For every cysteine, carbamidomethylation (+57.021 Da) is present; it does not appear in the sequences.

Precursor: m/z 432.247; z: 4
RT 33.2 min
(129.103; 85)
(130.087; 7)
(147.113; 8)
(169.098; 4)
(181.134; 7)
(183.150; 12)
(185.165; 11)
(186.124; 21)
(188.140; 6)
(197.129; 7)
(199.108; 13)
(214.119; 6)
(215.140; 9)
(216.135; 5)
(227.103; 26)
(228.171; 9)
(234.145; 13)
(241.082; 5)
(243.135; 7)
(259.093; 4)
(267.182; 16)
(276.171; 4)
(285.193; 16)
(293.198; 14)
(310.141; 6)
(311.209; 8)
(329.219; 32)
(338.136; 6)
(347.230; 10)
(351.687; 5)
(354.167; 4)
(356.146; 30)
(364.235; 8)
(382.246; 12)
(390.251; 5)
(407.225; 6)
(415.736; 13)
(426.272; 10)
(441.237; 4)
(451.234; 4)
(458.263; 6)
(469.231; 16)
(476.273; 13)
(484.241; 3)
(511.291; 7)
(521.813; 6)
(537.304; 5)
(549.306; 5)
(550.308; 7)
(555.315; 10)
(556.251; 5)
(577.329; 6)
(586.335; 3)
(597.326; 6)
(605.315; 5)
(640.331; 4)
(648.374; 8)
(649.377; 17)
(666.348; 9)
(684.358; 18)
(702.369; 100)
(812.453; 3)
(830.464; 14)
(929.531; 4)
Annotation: y1 (147.113) | y2 (234.145) | y3 (347.230) | y4 (476.273) | y5 (605.315) | y6 (702.369) | y6++ (351.687) | y7 (830.464) | y7++ (415.736) | y8 (929.531) | y9++ (521.813) | y10++ (586.335) | b3 (329.219) | b4 (426.272) | b5 (555.315) | b6 (684.358) | y1-H2O (129.103) | y1-NH3 (130.087) | y2-H2O (216.135) | y4-H2O (458.263) | y7-H2O (812.453) | y7-NH3++ (407.225) | y10-H2O++ (577.329) | b3-H2O (311.209) | b5-H2O (537.304) | b6-H2O (666.348) | VP internal (197.129) | PE-CO internal (199.108) | EL-CO internal (215.140) | PE internal (227.103) | VK internal (228.171) | EE-H2O internal (241.082) | EL internal (243.135) | EE internal (259.093) | PEE-H2O internal (338.136) | PEE internal (356.146) | PEEL internal (469.231) | KPEE internal (484.241)
Leading candidate: KTVPEELVKPEELSK (confidence 99%)
Modifications: none
Formula: C77H132N18O26
Theoretical neutral mass: 1724.9560 Da
Intensity explained: 71%
From protein: Pre-mRNA-processing factor 19 (PRPF19, Q9UMS4)
Protein positions: 192-206
Neutral mass: 1724.959 Da
Order not fixed by the main ion series: K1-V3

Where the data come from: The analysed material came from Homo sapiens. Fragmentation method: HCD.